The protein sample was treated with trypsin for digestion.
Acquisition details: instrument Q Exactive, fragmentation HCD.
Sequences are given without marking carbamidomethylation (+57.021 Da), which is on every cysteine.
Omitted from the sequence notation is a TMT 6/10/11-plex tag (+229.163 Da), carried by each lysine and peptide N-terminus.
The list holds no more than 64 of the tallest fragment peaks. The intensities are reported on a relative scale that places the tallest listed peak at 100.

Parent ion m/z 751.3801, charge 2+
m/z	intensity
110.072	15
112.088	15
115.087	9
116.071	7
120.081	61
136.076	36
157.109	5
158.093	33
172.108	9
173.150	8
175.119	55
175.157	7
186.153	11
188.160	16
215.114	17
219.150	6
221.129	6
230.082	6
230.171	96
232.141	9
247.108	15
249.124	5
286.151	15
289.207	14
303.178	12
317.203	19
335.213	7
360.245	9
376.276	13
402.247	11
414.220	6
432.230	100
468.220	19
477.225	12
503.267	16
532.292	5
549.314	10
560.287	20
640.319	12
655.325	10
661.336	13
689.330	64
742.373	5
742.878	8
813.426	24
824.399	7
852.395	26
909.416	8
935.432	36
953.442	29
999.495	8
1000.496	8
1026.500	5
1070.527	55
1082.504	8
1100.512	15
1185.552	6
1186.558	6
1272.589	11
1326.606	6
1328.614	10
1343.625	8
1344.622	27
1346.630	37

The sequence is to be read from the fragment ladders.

The precursor m/z of 751.3801 at charge 2+ translates to a neutral mass of 1500.746 Da.

Beginning at water plus a proton (19.018), read the y ions from the C-terminus:
y1 175.119: +156.101 = R
y2 232.141: +57.022 = G
y3 303.178: +71.037 = A
y4 402.247: +99.069 = V
y5 549.314: +147.067 = F
y7 813.426: +264.112 = possibly T + Y
y(n) 999.495: +186.069 = possibly W, or A + D, or E + G
y(n) 1070.527: +71.032 = A
y(n) 1185.552: +115.025 = D
MH+ exceeds the last y ion by 316.20, corresponding to S with the terminal +229.16

From a start of one proton (1.007), the b ions read from the N-terminal end:
b1 317.203: +316.196 = S with the terminal +229.16
b2 432.230: +115.027 = D
b3 503.267: +71.037 = A
b4 560.287: +57.020 = G
b5 689.330: +129.043 = E
b6 852.395: +163.065 = Y
b7 953.442: +101.047 = T
b8 1100.512: +147.070 = F

Peptide matched to the spectrum: SDAGEYTFVAGR, computed mass 1500.741 Da.

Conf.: 99%
Marked peaks: 175.119 is y1, 232.141 is y2, 303.178 is y3, 402.247 is y4, 549.314 is y5, 813.426 is y7, 999.495 is y9, 1070.527 is y10, 1185.552 is y11, 317.203 is b1, 432.230 is b2, 503.267 is b3, 560.287 is b4, 689.330 is b5, 852.395 is b6, 953.442 is b7, 1100.512 is b8, 157.109 is y1-H2O, 158.093 is y1-NH3, 215.114 is y2-NH3, 286.151 is y3-NH3, 532.292 is y5-NH3, 414.220 is b2-H2O, 935.432 is b7-H2O, 1082.504 is b8-H2O, 289.207 is a1, 661.336 is a5, 824.399 is a6, 742.373 is p-H2O++, 221.129 is TF-CO internal, 249.124 is TF internal, 112.088 is immonium R-NH3, 120.081 is immonium F, 136.076 is immonium Y, 230.171 is whole tag, 742.878 is p-H2O++ 13C, 1000.496 is y9 13C, 1186.558 is y11 13C